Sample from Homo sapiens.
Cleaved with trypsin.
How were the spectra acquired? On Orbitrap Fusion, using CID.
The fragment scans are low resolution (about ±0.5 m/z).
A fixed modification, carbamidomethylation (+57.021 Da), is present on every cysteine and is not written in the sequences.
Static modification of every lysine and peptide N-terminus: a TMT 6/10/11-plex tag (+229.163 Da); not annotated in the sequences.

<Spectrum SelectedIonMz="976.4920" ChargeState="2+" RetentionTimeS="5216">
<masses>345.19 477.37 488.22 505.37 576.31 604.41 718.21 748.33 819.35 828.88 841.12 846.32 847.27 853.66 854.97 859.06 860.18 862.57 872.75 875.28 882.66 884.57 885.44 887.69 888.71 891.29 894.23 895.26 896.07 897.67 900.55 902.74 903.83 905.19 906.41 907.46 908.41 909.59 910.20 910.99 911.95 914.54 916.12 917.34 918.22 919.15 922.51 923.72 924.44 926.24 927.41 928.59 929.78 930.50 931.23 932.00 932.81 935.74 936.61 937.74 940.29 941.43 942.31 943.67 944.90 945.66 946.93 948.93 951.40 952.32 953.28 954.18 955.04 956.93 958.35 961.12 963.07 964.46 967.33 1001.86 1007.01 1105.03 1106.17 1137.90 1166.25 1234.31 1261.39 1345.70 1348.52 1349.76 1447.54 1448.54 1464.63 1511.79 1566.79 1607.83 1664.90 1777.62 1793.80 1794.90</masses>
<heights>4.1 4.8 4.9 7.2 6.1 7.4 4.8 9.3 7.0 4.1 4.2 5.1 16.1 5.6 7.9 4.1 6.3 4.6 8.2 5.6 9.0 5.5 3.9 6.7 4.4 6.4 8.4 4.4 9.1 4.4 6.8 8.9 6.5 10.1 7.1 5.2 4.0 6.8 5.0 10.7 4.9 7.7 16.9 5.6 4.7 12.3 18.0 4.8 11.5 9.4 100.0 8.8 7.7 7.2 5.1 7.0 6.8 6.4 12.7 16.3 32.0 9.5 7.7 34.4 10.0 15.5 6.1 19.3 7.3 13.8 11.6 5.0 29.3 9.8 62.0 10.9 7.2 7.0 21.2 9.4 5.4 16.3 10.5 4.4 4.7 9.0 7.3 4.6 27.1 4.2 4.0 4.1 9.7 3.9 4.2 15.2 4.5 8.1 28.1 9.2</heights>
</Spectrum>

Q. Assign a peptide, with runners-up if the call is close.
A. DCVSGVCVQTETVLR
Confidence: very high, 99%
Lower-ranked matches: nothing close

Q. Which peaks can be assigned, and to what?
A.
* 488.22 = y4
* 718.21 = y6
* 846.32 = y7
* 945.66 = y8
* 1261.39 = y11
* 1348.52 = y12
* 1607.83 = y14
* 345.19 = b1
* 748.33 = b5
* 847.27 = b6
* 1234.31 = b9
* 1464.63 = b11
* 1777.62 = b14
* 927.41 = y8-H2O
* 576.31 = a3
* 819.35 = a6
* 967.33 = parent-H2O++
* 928.59 = y8-H2O isotope

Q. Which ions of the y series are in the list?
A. y4, y6, y7, y8, y11, y12 and y14.

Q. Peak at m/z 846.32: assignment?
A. The identity of the m/z 846.32 peak is y7: the last 7 residues (QTETVLR), charge 1+.

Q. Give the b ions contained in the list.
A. b1, b5, b6, b9, b11 and b14.